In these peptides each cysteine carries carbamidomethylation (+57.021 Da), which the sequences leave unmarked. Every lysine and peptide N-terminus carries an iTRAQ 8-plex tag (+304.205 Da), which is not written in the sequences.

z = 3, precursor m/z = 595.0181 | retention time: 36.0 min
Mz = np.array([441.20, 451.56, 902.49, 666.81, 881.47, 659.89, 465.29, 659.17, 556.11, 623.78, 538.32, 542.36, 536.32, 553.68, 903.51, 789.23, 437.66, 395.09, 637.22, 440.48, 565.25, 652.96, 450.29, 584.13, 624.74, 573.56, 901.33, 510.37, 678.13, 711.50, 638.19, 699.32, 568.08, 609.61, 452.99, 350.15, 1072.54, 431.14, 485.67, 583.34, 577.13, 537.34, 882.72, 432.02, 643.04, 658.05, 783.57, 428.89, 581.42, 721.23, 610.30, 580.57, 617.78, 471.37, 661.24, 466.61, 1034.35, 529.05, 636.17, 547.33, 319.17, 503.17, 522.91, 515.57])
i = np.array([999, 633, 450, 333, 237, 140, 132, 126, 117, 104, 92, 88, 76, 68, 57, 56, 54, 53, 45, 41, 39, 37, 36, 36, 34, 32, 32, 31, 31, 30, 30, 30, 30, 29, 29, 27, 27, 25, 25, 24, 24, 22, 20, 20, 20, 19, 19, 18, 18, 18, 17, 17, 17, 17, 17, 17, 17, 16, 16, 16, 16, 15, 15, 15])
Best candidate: IQENIPFWK
Confidence in the match: fairly confident
Lower-ranked matches: none close
Chemical formula: C71[13C]14H131N19[15N]2O20
Error: +2.0 ppm
Intensity explained: 56%
Bonds covered: 3 of 8
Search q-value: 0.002
From protein: Signal recognition particle subunit SRP72 (SRP72, P38688)
Measured neutral mass: 1782.032 Da
Residues whose order the peaks leave open: I1-I5, P6-F7
Assigned peaks: 441.20 = y4 2+ | 451.56 = b5 2+ or y1 | 637.22 = y2 | 666.81 = b8 2+ | 881.47 = y4 | 902.49 = b5 | 903.51 = b5 isotope

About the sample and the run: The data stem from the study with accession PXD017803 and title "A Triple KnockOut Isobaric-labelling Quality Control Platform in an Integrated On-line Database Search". Origin (species): Saccharomyces cerevisiae. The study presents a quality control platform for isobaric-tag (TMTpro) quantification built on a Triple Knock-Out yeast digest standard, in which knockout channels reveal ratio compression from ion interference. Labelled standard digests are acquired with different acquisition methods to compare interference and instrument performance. For digestion, trypsin was used. Fragmentation was carried out by CID. Fragment m/z values are accurate only to about 0.5.